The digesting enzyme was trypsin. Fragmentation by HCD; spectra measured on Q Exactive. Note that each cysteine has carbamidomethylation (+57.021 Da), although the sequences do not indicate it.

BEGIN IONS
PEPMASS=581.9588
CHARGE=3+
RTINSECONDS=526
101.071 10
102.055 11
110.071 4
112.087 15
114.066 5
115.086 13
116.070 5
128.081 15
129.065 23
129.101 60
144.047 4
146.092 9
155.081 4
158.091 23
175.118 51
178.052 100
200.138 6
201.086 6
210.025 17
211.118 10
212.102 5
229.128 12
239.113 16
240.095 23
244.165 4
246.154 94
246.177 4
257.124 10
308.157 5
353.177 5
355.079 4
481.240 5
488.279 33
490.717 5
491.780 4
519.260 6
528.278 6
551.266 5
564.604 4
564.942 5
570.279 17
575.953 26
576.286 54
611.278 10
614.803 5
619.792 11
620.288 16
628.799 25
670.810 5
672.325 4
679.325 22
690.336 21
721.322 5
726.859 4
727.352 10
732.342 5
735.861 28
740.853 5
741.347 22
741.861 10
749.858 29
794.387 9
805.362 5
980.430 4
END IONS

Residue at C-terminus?
That is arginine (R).

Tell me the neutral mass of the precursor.
1742.855 Da, from (m/z − 1.00728) × 3.

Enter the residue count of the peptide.
Peptide length = 14 residues.

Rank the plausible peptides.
{"QQIEQRRDSDLEAR": 0.99}

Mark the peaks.
a1 = 101.07 | immonium E = 102.06 | immonium R-NH3 = 112.09 | y1-NH3 = 158.09 | y1 = 175.12 | internal EA = 201.09 | a2 = 229.13 | b2-H2O = 239.11 | b2-NH3 = 240.10 | y2 = 246.15 | b2 = 257.12 | b3-NH3 = 353.18 | y4 = 488.28 | b8-NH3++ = 519.26 | precursor-H2O+++ = 575.95 | precursor-NH3+++ = 576.29 | y10-NH3++ = 614.80 | b10-H2O++ = 619.79 | b10-NH3++ = 620.29 | b10++ = 628.80 | y6-H2O = 672.33 | y11-NH3++ = 679.33 | y6 = 690.34 | y12-NH3++ = 735.86 | b12-H2O++ = 740.85 | b12-NH3++ = 741.35 | b12++ = 749.86 | y7 = 805.36

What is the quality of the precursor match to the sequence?
m/z (calc) = 581.9626; error = -6.5 ppm.

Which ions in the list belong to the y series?
y1, y2, y4, y6 and y7.

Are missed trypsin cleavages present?
2 altogether: after R6 and R7.

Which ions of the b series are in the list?
b2, b10 and b12.